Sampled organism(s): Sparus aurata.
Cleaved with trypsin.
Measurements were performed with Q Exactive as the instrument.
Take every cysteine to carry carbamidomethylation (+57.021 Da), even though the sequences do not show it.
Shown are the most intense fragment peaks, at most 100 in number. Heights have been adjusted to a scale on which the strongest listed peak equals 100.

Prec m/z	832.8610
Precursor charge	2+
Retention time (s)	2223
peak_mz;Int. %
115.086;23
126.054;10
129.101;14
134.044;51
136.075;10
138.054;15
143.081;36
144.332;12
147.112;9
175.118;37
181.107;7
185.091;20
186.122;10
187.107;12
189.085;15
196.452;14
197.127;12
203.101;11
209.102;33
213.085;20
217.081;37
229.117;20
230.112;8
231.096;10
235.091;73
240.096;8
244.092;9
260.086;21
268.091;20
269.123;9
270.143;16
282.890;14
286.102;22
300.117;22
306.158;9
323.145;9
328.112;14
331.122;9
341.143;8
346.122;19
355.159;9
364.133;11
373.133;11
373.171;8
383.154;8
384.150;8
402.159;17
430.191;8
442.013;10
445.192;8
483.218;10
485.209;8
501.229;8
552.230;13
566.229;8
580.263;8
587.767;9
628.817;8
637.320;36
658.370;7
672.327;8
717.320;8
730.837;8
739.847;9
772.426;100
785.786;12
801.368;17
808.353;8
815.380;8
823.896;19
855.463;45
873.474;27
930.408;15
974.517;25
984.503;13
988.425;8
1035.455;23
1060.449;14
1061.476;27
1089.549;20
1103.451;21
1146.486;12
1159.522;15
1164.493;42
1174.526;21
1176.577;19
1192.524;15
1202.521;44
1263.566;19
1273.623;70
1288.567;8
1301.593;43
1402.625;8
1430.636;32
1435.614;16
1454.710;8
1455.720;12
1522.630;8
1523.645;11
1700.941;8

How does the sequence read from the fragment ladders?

The precursor at m/z 832.8610 with charge 2+ has a neutral mass of 1663.707 Da.

The y ladder begins at 19.018 (water plus a proton) and is read from the C-terminus:
y1 134.044: +115.026 = D
y2 235.091: +101.047 = T
y3 364.133: +129.042 = E
y? 1035.455: +671.322 = a gap of unknown composition
y? 1164.493: +129.038 = E
y? 1263.566: +99.073 = V
y? 1435.614: +172.048 = a gap that may be D + G (this step gives no order)
y? 1522.630: +87.016 = S
Taking the last y ion from MH+ leaves 142.08 = perhaps A + A

From a start of one proton (1.007), the b ions read from the N-terminal end:
b2 143.081: +142.074 = perhaps A + A
b3 230.112: +87.031 = S
b5 402.159: +172.047 = a gap that may be D + G (this step gives no order)
b6 501.229: +99.070 = V
b? 988.425: +487.196 = a gap of unknown composition
b? 1103.451: +115.026 = D
b? 1202.521: +99.070 = V
b? 1301.593: +99.072 = V
b? 1430.636: +129.043 = E
From the last b ion up to MH+ less water: 216.07 = a gap that may be D + T, or E + S (this step gives no order)

From b 988.425, y 1035.455 and the neutral mass: 358.16 = a gap of unknown composition

What the steps support is [gap 142.074]S[gap 172.047]VE[gap 358.16]DVVETD; they leave the rest open.

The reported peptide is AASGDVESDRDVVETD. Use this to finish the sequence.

142.074 = AA (calculated 142.074)
172.047 = GD (calculated 172.048)
358.16 = SDR (calculated 358.160)
Peptide mass: 1663.717 Da (calculated).

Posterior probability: 0.99
Fragment annotation: a2 115.086 | y1 134.044 | b2 143.081 | y2-H2O 217.081 | b3 230.112 | y2 235.091 | int SGD 260.086 | b4-H2O 269.123 | int ASGD 331.122 | y3-H2O 346.122 | y3 364.133 | b5-H2O 384.150 | b5 402.159 | y4-H2O 445.192 | b6-H2O 483.218 | b6 501.229 | b11^2 552.230 | y7-H2O 815.380 | y8-H2O 930.408 | b10 988.425 | y9 1035.455 | b11 1103.451 | y10-H2O 1146.486 | y10 1164.493 | a12 1174.526 | b12 1202.521 | y11 1263.566 | b13 1301.593 | b14 1430.636 | y13 1435.614 | y14 1522.630 | y14 iso1 1523.645